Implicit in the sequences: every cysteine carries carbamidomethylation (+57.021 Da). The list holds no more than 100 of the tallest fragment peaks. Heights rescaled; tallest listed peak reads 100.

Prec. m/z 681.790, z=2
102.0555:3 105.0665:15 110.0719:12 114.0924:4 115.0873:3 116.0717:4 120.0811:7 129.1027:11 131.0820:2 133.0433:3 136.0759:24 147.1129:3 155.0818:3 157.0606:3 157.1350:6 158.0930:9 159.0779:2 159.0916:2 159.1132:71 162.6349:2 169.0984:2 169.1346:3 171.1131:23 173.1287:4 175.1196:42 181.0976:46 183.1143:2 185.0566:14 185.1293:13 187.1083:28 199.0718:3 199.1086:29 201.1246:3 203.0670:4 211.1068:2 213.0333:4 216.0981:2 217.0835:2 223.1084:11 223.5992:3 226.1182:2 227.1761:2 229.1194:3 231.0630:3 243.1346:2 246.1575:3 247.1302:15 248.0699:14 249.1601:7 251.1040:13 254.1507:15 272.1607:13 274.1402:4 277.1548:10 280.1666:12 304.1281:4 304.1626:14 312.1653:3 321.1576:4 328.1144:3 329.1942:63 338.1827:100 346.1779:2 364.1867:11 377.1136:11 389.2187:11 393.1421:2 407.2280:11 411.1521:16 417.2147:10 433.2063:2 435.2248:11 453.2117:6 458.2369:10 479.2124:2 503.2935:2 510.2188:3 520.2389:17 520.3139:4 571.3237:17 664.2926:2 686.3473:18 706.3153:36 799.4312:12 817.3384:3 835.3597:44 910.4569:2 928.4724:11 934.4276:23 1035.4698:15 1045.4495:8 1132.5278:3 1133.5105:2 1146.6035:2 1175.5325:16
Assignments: 835.3597 is y6, 175.1196 is y1, 706.3153 is y5, 934.4276 is y7, 520.2389 is y4, 411.1521 is b4-H2O, 1035.4698 is y8, 304.1626 is y2, 158.0930 is y1-NH3, 203.0670 is a2, 510.2188 is b5-H2O, 102.0555 is immonium E, 231.0630 is b2, 328.1144 is b3, 1132.5278 is y9, 159.0916 is immonium W, 433.2063 is y3
Peptide matches:
#1 DDPTVEWSEER 0.90
Calculated monoisotopic mass: 1361.5735 Da
Explained intensity: 22%
Bonds covered: 9 of 10
Protein: Elongation factor 1-alpha (SMACR_03426, A0A8S8ZCE2)
Protein's organism: Sordaria macrospora
Order not fixed by the main ion series: none

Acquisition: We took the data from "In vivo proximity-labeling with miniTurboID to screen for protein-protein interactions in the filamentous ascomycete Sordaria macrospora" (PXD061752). The material is from Sordaria macrospora. Sample details: material: mycelium, biotin affinity-enriched proteins; medium: Biomalt maize medium. Proteins were proteolysed with trypsin. Analysis was carried out on Q Exactive HF. These are deconvoluted peaks, so an ion of higher charge, the precursor included, can appear at its 1+ m/z.